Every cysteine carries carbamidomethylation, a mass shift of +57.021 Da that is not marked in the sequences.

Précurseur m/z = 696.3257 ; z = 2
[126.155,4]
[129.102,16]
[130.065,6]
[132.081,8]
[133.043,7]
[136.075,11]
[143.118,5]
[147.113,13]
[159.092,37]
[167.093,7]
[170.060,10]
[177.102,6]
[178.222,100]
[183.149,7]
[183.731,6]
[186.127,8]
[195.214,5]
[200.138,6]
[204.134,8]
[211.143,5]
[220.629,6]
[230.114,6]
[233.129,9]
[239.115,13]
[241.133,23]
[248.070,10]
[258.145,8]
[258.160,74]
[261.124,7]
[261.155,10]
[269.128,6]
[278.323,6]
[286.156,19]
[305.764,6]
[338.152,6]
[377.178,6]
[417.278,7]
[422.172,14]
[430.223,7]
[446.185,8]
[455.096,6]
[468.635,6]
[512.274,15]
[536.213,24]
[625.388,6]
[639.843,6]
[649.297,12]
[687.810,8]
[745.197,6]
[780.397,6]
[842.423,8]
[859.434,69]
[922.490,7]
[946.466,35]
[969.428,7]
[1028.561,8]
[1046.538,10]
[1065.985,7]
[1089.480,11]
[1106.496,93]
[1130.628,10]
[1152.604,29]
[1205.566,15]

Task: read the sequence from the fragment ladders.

Precursor m/z 696.3257 at 2+ works out to 1390.637 Da neutral mass.

The y series is read from the C-terminus and starts from water plus a proton (19.018):
y1 147.113: +128.095 = K
y3 422.172: +275.059 = possibly C(+57.02) + D
y4 536.213: +114.041 = N
y5 649.297: +113.084 = L/I
y7 859.434: +210.137 = possibly L/I + P
y8 946.466: +87.032 = S
y9 1106.496: +160.030 = C(+57.02)
y10 1205.566: +99.070 = V
From the final y ion to the whole peptide (MH+): 186.08 = W

For the b series, read from the N-terminus and start from a proton (1.007):
b2 286.156: +285.149 = possibly E + R, or V + W
b3 446.185: +160.029 = C(+57.02)

Partial sequence: WVCS[210.137]LN[275.059]K. L is written for L/I.

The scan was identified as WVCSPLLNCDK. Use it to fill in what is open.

The gap of 210.137 is PL, calculated 210.137.
The gap of 275.059 is C(+57.02)D, calculated 275.058.
Total: 1390.637 Da calculated, 1390.637 Da from the precursor.

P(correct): 0.99
What each peak is: y1-18 (129.102); imm C(cam) (133.043); y1 (147.113); imm W (159.092); internal-PL-28 (183.149); internal-PL (211.143); internal-CS (248.070); a2 (258.160); b2 (286.156); y3 (422.172); y7^2+ (430.223); b3 (446.185); y4 (536.213); y5 (649.297); p-17^2+ (687.810); y7 (859.434); y8 (946.466); y9-17 (1089.480); y9 (1106.496); y10 (1205.566)